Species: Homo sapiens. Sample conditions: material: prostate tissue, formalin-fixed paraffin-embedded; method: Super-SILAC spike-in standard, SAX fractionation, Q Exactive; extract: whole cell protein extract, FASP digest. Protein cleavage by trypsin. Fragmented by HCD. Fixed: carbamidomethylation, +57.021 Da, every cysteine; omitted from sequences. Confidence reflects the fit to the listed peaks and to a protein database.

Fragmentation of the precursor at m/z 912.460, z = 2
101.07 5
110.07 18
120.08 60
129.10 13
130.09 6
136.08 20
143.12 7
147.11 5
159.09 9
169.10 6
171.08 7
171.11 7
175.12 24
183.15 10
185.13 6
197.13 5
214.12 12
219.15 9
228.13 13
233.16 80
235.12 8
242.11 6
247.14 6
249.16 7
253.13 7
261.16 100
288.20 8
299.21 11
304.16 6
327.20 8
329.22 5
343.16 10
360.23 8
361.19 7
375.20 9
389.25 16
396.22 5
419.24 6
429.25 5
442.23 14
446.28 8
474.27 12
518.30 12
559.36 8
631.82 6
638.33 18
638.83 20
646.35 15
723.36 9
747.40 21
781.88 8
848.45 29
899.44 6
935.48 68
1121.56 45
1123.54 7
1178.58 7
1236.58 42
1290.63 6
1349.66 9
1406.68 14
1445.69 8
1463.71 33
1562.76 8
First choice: LFVGGLDWSTTQETLR with an M+1 precursor
Est. probability: 0.90
Mods: none; Elemental formula: C82H127N21O26; Calculated monoisotopic mass: 1821.9261 Da; Matched intensity: 73%; Cleavages seen: 14 of 15; Protein: DAZ-associated protein 1 (DAZAP1, Q96EP5); Protein's organism: Homo sapiens
Fragment ions:
261.16	b2
233.16	a2
935.48	y8
120.08	immonium F
1121.56	y9
1236.58	y10
1463.71	y13
848.45	y7
175.12	y1
747.40	y6
389.25	y3
646.35	y5
1406.68	y12
228.13	internal GGL
474.27	b5
214.12	internal VGG
518.30	y4
343.16	internal GGLD
219.15	internal FV-28
723.36	y13-18(2+)
159.09	immonium W
1349.66	y11
327.20	internal VGGL
288.20	y2
446.28	a5
1445.69	y13-18
781.88	y14(2+)
360.23	b3
143.12	internal GL-28
361.19	internal FVGG
171.11	internal GL
304.16	internal FVG
247.14	internal FV
101.07	immonium Q